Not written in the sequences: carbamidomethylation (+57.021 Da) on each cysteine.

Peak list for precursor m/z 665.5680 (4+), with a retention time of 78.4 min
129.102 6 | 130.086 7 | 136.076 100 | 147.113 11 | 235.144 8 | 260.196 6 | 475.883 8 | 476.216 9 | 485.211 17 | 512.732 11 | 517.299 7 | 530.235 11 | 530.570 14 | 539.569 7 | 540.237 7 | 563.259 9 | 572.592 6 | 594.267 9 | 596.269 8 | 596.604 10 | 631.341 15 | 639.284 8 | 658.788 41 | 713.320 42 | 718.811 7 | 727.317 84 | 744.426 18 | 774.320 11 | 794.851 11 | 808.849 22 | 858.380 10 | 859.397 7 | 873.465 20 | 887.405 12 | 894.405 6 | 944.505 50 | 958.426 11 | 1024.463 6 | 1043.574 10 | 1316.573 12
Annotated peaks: 129.102 y1-H2O; 130.086 y1-NH3; 136.076 imm Y; 147.113 y1; 260.196 y2; 485.211 b11^3; 512.732 b8^2; 517.299 y4; 539.569 b12^3; 572.592 b13^3; 594.267 b9^2; 596.269 b14^3; 596.604 b14^3 13C; 631.341 y5; 639.284 b15^3; 658.788 b10^2; 718.811 b11-NH3^2; 727.317 b11^2; 744.426 y6; 774.320 b6; 808.849 b12^2; 858.380 b13^2; 873.465 y7; 887.405 b7; 944.505 y8; 958.426 b15^2; 1024.463 b8; 1043.574 y9; 1316.573 b10
Best match: ERDQMNLHYEHYVAELNEQLK
Assignment confidence: 99%
Chemical formula: C115H175N33O38S; Precursor mass error: -2.5 ppm; Cleavages seen: 14 of 20; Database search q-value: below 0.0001; Protein match: Golgin subfamily A member 2 (LOC113501252, A0A7E5WBU3); Location: 267-287; Species: Trichoplusia ni; Residues whose order the peaks leave open: E1-N6, E18-Q19

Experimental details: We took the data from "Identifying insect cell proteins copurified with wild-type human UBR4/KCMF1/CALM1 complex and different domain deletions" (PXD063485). Species of origin: Trichoplusia ni. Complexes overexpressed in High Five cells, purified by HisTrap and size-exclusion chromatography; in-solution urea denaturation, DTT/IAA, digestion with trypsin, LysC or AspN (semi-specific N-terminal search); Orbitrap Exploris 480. Conditions of this sample: strain: High Five cells; material: purified recombinant human UBR4/KCMF1/CALM1 complex with copurified insect proteins; extract: HisTrap affinity and size-exclusion purification. Digestion protease: trypsin. Acquired on Orbitrap Exploris 480 with HCD.